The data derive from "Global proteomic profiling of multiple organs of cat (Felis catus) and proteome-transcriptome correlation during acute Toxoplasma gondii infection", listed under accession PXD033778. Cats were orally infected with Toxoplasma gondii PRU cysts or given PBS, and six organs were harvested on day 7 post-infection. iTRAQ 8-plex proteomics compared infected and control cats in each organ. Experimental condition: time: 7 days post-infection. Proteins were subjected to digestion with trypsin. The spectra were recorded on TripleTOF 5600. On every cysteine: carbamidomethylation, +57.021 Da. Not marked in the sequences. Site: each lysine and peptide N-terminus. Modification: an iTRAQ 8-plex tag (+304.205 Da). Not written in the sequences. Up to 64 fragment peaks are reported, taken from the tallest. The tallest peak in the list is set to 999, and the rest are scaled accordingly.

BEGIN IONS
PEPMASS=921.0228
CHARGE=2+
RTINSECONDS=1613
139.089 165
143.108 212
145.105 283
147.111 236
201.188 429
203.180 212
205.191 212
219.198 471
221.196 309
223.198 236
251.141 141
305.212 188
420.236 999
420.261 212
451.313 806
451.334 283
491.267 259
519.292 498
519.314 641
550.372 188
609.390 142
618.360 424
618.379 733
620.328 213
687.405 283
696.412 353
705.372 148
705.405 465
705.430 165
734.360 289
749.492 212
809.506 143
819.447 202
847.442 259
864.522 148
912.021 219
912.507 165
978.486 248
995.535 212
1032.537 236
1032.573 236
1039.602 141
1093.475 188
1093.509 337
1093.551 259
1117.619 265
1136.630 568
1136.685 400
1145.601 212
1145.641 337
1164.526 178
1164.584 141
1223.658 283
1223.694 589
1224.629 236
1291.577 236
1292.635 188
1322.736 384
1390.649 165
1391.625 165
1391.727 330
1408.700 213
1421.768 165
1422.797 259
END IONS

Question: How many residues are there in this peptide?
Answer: A total of 12 residues.

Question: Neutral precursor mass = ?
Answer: 1840.031 Da, which is the difference m/z − 1.00728 multiplied by 2.

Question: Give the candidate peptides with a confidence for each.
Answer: DVVSPTEISSAK (0.99)

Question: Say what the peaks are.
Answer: 305.21 tag ion, 420.24 b1, 451.31 y1, 519.31 b2, 609.39 y3, 618.38 b3, 687.41 b4-H2O, 696.41 y4, 705.41 b4, 809.51 y5, 912.02 p-H2O^2+, 912.51 p-NH3^2+, 1032.54 b7, 1039.60 y7, 1136.63 y8, 1145.64 b8, 1223.69 y9, 1322.74 y10